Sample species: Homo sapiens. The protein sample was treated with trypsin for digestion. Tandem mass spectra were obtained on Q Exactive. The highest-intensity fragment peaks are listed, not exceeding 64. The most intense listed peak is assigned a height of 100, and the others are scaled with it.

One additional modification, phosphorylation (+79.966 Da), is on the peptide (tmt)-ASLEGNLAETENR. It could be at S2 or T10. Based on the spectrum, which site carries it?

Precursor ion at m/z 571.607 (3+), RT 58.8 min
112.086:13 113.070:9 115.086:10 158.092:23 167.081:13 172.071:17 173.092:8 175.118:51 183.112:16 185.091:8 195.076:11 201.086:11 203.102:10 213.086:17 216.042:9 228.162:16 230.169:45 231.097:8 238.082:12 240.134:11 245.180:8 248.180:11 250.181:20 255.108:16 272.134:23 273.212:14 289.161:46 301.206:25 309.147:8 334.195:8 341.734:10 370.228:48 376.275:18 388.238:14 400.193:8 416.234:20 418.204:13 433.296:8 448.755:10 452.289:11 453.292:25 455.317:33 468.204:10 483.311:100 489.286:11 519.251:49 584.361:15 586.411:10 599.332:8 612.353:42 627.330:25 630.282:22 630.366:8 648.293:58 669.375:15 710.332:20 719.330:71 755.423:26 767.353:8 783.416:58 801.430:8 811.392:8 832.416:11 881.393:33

y4 at 519.251, y5 at 648.293 and y6 at 719.330 will fit S2 but will not fit T10. The residue carrying it is S2: (tmt)-AS(ph)LEGNLAETENR.

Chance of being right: 99%
Peak identities: 483.311 b3-H3PO4, 719.330 y6, 648.293 y5, 783.416 b6-H3PO4, 175.118 y1, 519.251 y4, 370.228 b2-H3PO4, 289.161 y2, 230.169 intact tag, 612.353 b4-H3PO4, 881.393 b6, 301.206 b1, 158.092 y1-NH3, 272.134 y2-NH3, 630.282 y5-H2O, 710.332 b4, 213.086 internal-ET-H2O, 172.071 internal-GN, 669.375 b5-H3PO4, 273.212 a1, 112.086 immonium R-NH3, 418.204 y3, 201.086 internal-AE, 832.416 y7, 468.204 b2, 203.102 internal-ET-CO, 767.353 b5, 173.092 internal-AE-CO, 400.193 y3-H2O, 231.097 internal-ET